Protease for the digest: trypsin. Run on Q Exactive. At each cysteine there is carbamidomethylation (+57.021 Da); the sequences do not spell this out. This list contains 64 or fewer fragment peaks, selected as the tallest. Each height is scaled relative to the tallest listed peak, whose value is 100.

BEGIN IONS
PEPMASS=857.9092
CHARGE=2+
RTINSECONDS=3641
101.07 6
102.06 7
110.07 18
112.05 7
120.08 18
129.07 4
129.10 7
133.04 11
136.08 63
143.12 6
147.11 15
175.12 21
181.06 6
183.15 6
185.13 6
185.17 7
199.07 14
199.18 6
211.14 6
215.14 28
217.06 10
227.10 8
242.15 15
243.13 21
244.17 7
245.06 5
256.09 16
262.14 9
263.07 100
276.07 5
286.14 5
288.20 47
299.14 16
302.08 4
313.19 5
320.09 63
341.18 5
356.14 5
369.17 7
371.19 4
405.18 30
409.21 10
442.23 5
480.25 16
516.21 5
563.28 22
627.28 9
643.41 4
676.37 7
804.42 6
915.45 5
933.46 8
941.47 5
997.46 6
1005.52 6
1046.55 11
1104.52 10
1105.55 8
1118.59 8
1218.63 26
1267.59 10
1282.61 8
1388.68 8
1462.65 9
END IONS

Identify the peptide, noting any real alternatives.
#1 M[Oxidation]DGITALEQIM[Oxidation]AFDK (99%)

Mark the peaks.
- 147.11: y1
- 262.14: y2
- 409.21: y3
- 480.25: y4
- 627.28: y5
- 997.46: y8
- 263.07: b2
- 320.09: b3
- 129.10: y1-18
- 676.37: y6-64
- 804.42: y7-64
- 1046.55: y9-64
- 199.07: b2-64
- 245.06: b2-18
- 256.09: b3-64
- 302.08: b3-18
- 516.21: b5-18
- 286.14: internal DGI
- 371.19: internal LEQ
- 442.23: internal ALEQ
- 101.07: immonium Q
- 102.06: immonium E
- 120.08: immonium F

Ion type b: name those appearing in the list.
b2 and b3.